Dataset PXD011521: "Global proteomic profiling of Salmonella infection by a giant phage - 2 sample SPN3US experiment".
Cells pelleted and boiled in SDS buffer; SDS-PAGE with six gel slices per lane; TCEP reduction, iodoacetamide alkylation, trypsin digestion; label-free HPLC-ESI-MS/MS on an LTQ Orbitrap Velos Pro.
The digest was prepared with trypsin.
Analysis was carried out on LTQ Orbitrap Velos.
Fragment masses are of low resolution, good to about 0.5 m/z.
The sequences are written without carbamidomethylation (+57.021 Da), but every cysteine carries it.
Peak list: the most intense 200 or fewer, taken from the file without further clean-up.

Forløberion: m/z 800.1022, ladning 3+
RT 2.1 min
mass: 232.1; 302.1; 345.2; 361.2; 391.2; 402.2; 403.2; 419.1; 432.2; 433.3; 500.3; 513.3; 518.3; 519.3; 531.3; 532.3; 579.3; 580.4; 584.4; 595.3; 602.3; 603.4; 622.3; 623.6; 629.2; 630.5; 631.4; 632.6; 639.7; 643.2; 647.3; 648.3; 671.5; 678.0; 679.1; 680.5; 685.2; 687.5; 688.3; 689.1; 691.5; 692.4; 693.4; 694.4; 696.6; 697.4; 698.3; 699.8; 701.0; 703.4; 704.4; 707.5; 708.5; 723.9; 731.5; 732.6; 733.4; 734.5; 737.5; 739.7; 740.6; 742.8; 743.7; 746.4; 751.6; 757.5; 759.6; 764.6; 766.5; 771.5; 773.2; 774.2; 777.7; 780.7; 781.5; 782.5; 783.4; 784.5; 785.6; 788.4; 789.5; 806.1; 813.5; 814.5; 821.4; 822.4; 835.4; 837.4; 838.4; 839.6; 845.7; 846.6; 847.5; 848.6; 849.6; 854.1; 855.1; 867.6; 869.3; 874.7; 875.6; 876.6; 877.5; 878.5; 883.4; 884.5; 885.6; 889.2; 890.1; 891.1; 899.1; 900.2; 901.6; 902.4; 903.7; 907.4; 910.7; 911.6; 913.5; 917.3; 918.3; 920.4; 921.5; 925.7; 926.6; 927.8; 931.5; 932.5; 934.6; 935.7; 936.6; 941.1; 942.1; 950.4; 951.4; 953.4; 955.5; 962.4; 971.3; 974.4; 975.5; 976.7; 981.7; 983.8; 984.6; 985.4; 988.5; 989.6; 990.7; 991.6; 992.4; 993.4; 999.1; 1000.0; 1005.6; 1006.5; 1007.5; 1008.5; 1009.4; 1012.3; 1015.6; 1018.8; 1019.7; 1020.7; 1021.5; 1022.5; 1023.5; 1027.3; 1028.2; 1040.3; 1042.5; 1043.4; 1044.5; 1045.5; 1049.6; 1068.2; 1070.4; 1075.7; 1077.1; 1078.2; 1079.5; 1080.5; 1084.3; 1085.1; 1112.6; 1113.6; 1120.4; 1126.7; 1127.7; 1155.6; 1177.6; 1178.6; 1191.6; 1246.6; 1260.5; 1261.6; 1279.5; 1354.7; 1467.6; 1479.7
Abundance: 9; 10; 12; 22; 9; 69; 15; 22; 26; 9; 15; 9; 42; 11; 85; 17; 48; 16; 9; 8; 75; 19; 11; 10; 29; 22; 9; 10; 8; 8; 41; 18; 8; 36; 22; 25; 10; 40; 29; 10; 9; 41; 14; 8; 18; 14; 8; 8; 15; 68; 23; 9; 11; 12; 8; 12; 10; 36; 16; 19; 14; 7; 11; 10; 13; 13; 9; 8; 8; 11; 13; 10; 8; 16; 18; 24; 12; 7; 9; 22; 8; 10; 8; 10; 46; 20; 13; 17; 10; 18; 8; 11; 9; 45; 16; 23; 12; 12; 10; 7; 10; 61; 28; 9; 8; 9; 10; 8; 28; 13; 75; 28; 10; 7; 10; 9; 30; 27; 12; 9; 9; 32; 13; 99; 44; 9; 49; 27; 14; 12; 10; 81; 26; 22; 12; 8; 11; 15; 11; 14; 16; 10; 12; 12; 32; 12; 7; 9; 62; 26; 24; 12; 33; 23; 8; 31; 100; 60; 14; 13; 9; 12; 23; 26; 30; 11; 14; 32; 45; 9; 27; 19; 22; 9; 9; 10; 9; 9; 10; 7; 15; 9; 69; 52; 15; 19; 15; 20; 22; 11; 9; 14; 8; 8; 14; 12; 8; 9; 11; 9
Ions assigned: nothing assigned
Candidates: unknown
Measured neutral mass: 2397.285 Da